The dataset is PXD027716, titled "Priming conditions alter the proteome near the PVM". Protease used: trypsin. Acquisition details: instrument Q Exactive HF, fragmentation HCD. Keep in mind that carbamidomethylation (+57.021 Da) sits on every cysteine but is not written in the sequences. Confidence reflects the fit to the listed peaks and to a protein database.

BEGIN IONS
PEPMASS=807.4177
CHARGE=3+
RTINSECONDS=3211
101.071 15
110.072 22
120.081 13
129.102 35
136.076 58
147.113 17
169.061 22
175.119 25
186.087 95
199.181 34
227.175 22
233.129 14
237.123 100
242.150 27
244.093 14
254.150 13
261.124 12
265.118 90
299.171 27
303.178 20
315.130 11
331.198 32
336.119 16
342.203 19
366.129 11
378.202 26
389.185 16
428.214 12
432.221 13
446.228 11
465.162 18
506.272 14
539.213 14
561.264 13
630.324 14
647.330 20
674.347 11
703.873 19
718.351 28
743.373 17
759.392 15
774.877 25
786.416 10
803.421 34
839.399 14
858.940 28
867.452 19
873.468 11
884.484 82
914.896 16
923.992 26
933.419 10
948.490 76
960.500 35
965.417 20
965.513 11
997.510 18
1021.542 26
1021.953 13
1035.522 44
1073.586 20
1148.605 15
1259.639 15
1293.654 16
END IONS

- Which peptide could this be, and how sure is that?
  GQLQM[+15.9949]LQAQLGSQHPLLEEQR
Chance of being right: 99%
Alternatives: -

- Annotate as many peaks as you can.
  y1 at 175.119, y2 at 303.178, y3 at 432.221, y4 at 561.264, y5 at 674.347, y7 at 884.484, y8 at 1021.542, y11 at 1293.654, y11^2 at 647.330, y12^2 at 703.873, y14^2 at 803.421, y15^2 at 867.452, y16^2 at 923.992, y17^2 at 997.510, b2 at 186.087, b3 at 299.171, y13-NH3^2 at 759.392, y15-NH3^2 at 858.940, y17-CH4SO^2 at 965.513, b2-NH3 at 169.061, int LQM[+15.9949] at 389.185, imm Q at 101.071, imm H at 110.072
Probable co-eluting peptide: LLDAQLSTGGIVDPSK (2+), giving y1 at 147.113, b2 at 227.175, y3 at 331.198, b3 at 342.203, y4 at 446.228, y9 at 873.468, y10 at 960.500, y11 at 1073.586